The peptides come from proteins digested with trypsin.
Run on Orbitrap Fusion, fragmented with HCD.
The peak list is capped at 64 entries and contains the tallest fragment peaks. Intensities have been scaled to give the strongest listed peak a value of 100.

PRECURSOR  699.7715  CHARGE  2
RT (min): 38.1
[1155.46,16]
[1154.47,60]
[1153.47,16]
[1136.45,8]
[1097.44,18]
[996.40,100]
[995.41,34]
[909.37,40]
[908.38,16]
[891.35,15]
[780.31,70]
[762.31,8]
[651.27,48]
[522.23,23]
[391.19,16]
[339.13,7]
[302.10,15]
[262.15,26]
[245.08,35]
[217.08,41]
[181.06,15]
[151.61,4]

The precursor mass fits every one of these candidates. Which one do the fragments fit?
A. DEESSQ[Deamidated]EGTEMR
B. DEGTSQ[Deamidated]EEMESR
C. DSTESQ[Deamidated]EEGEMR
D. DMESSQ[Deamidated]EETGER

Choice B, DEGTSQ[Deamidated]EEMESR. Number of matched b and y ions: 2 for A, 11 for B, 0 for C and 0 for D.

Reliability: 90%
Peak identities:
  262.15 y2
  391.19 y3
  522.23 y4
  651.27 y5
  780.31 y6
  909.37 y7
  996.40 y8
  1097.44 y9
  1154.47 y10
  245.08 b2
  302.10 b3
  762.31 y6-H2O
  891.35 y7-H2O
  1136.45 y10-H2O
  217.08 a2